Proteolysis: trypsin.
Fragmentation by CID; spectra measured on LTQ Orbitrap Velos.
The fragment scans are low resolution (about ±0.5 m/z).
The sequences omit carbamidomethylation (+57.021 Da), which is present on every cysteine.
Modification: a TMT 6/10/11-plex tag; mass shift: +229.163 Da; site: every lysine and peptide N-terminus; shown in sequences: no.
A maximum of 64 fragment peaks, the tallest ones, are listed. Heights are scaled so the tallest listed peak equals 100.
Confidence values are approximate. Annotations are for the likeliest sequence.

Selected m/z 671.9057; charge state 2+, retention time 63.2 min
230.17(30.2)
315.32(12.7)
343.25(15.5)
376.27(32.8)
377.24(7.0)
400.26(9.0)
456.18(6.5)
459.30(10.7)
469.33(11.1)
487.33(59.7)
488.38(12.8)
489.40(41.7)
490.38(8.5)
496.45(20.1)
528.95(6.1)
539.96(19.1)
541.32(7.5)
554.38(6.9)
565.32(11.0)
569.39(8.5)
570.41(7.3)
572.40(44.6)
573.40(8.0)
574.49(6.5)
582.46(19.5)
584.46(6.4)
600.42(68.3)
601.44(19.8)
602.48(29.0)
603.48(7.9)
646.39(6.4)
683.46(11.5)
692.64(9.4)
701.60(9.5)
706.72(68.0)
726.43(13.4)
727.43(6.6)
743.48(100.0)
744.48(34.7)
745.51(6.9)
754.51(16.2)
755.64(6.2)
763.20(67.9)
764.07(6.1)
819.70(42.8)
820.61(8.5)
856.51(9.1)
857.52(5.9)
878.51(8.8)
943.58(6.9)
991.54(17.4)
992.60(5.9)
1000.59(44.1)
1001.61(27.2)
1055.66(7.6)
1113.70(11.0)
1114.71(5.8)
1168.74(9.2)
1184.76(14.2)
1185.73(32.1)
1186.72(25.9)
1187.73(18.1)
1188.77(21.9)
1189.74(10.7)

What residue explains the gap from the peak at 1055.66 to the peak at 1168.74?
For a gap of 113.08, the match is leucine or isoleucine (L/I), with residue mass 113.08.

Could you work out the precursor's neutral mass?
Mass (neutral) 1341.797 Da, computed as (m/z − 1.00728) × 2.

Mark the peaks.
y6 (646.39); y7 (743.48); y8 (856.51); y9 (943.58); y10 (1000.59); b1 (343.25); b2 (400.26); b3 (487.33); b4 (600.42); b6 (754.51); b9 (1055.66); b10 (1168.74); y7-NH3 (726.43); b3-H2O (469.33); b4-H2O (582.46); a1 (315.32); a3 (459.30); a4 (572.40); b3 isotope (488.38); b4 isotope (601.44); y7-NH3 isotope (727.43); y7 isotope (744.48); b6 isotope (755.64); y8 isotope (857.52); y10 isotope (1001.61)

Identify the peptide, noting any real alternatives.
1. LGSIPGPFGLR	0.99

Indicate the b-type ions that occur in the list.
b1, b2, b3, b4, b6, b9 and b10.

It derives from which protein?
Plastid light harvesting protein (PECAL_3P08720, A0A8J2SF49), residues 146 to 156.